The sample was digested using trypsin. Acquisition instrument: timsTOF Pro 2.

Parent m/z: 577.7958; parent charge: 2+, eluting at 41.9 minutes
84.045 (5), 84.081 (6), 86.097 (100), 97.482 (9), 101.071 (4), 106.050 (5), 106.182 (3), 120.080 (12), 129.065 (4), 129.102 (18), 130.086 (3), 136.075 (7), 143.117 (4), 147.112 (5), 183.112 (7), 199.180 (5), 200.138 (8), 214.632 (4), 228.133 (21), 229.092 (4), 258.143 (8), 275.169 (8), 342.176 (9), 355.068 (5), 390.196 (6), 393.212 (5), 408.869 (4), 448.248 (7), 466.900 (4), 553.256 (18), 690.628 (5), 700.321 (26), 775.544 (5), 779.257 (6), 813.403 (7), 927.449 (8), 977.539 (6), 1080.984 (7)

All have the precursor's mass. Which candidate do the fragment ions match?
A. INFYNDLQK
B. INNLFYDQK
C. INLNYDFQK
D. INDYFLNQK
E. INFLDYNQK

Answer: B, INNLFYDQK.

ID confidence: 99%
Identified fragments: 84.05: Q-NH3 immonium, 84.08: K-NH3 immonium, 86.10: L/I immonium, 101.07: Q immonium, 120.08: F immonium, 129.10: y1-H2O, 130.09: y1-NH3, 136.08: Y immonium, 147.11: y1, 200.14: a2, 228.13: b2, 229.09: internal NN, 258.14: y2-NH3, 275.17: y2, 342.18: b3, 390.20: y3, 553.26: y4, 700.32: y5, 813.40: y6, 927.45: y7